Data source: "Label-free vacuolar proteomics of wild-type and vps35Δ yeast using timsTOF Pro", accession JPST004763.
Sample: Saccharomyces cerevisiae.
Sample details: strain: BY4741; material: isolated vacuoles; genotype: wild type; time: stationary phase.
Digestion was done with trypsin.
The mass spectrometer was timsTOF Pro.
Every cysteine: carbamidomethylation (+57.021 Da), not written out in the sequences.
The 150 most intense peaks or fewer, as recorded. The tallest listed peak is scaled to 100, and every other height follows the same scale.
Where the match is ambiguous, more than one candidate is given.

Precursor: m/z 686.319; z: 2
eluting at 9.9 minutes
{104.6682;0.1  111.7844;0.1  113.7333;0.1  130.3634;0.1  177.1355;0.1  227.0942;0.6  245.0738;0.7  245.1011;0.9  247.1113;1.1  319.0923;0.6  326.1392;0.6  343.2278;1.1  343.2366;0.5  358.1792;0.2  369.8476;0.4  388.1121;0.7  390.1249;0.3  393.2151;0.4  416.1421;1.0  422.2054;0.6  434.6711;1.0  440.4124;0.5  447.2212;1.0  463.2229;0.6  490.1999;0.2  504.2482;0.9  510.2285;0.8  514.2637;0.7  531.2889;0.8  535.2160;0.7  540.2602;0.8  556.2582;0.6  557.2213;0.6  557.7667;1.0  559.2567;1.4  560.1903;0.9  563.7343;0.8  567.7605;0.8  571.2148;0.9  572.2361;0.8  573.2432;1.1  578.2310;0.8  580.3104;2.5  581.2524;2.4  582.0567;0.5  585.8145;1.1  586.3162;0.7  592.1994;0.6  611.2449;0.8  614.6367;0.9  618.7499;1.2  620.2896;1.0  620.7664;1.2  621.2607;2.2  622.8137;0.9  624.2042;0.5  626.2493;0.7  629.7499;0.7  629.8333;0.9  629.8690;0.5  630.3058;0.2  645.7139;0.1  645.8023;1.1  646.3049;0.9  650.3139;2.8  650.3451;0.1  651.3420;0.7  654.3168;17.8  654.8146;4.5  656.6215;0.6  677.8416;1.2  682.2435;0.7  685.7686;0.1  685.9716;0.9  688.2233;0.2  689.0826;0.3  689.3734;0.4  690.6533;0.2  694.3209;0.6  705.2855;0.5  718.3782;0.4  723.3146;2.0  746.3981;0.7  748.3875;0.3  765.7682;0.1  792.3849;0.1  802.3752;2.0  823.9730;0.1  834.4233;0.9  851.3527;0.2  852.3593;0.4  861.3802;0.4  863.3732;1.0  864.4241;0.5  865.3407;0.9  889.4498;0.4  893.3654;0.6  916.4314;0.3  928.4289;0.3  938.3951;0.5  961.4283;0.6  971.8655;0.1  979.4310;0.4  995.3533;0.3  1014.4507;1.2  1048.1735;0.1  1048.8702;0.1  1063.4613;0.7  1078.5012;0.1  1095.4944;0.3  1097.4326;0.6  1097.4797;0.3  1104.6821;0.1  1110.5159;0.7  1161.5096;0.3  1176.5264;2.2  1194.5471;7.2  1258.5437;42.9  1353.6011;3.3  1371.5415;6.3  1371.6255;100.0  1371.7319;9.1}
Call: LPM(+15.99)SNYEQM(+15.99)VK
Confidence: 99%
Matched intensity: 70%
Backbone bonds with an ion: 7 of 10
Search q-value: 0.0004
Protein: Uncharacterized protein YGR266W (YGR266W, P53326)
Species: Saccharomyces cerevisiae
Order not fixed by the main ion series: S4-N5, M9-K11
Labelled peaks:
358.1792	b3
393.2151	y3
504.2482	y4-NH3
535.2160	internal NYEQ
559.2567	b5
572.2361	y9-H2O++
581.2524	y9++
586.3162	y5-CH4SO
620.7664	y10-H2O++
621.2607	y10-NH3++
650.3139	y5
654.3168	p-CH4SO++
654.8146	p-CH4SO++ M+1
705.2855	b6-NH3
851.3527	b7
979.4310	b8
1014.4507	y8
1161.5096	y9
1194.5471	y10-CH4SO
1258.5437	y10
1371.6255	p